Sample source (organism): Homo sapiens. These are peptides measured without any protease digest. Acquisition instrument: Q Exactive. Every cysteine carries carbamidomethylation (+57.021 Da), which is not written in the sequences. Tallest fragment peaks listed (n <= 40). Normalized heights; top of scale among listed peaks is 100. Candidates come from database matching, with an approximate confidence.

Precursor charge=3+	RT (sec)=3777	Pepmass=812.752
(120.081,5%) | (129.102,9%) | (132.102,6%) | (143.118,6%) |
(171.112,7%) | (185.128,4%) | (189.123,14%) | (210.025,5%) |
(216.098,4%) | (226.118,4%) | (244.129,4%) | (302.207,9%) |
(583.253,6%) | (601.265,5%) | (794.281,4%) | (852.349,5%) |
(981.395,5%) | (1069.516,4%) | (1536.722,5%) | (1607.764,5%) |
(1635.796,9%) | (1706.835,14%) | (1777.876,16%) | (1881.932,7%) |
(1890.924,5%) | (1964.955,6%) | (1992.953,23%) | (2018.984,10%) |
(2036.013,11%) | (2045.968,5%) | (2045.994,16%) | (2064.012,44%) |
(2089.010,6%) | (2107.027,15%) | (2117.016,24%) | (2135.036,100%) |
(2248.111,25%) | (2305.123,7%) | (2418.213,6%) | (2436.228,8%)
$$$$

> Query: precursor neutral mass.
2435.234 Da, from (m/z − 1.00728) × 3.

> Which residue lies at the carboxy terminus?
It is leucine or isoleucine (L/I).

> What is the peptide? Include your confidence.
1) DKETCFAEEGKKLVAASQAALGL 99%

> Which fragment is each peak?
132.102: y1+ +L, 189.123: y2+ +G, 302.207: y3+ +L, 244.129: b2+ +DK, 852.349: b7+, 981.395: b8+ +E, 1536.722: b13+, 1635.796: b14+ +V, 1706.835: b15+ +A, 1777.876: b16+ +A, 1992.953: b18+ +SQ, 2064.012: b19+ +A, 2135.036: b20+ +A, 2248.111: b21+ +L, 2305.123: b22+ +G, 171.112: y2-H2O+, 226.118: b2-H2O+, 2045.994: b19-H2O+, 2117.016: b20-H2O+, 2036.013: a19+, 2436.228: prec+, 185.128: int. AL, 216.098: int. SQ, 120.081: imm F